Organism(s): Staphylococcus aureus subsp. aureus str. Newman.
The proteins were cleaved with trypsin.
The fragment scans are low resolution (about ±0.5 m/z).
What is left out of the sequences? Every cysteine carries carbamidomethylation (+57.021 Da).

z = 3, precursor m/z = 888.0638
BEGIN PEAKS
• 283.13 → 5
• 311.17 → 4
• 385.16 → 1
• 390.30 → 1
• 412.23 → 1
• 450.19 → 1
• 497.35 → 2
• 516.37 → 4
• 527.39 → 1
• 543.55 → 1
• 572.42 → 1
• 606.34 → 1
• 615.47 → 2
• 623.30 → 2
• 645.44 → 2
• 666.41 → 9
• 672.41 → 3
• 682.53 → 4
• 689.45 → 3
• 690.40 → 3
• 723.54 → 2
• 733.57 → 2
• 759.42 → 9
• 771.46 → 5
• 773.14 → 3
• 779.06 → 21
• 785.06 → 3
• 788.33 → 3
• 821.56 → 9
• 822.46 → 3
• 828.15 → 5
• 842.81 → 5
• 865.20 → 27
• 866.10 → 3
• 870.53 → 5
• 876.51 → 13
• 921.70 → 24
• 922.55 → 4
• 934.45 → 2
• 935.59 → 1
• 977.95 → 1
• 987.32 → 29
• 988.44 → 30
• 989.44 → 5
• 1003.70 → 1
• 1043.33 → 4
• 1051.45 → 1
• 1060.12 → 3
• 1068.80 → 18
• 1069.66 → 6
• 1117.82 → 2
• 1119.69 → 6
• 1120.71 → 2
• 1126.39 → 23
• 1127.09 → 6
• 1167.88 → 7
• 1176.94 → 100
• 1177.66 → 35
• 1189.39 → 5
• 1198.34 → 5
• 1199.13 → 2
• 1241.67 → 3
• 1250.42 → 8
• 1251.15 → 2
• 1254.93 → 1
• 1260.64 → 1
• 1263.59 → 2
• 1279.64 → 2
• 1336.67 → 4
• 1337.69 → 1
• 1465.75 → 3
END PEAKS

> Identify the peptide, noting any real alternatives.
YFTDYMLSYDYDADK[Label:13C(6)15N(2)]GWHDLK[Label:13C(6)15N(2)]
Confidence: confident, 99%

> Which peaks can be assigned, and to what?
| m/z | ion |
|---|---|
| 682.53 | y11^2+ |
| 821.56 | y13^2+ |
| 865.20 | y14^2+ |
| 921.70 | y15^2+ |
| 987.32 | y16^2+ |
| 1068.80 | y17^2+ |
| 1126.39 | y18^2+ |
| 1176.94 | y19^2+ |
| 311.17 | b2 |
| 672.41 | b5-H2O |
| 283.13 | a2 |
| 779.06 | y19-H2O^3+ or y19-NH3^3+ |

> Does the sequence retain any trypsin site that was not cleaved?
It has none.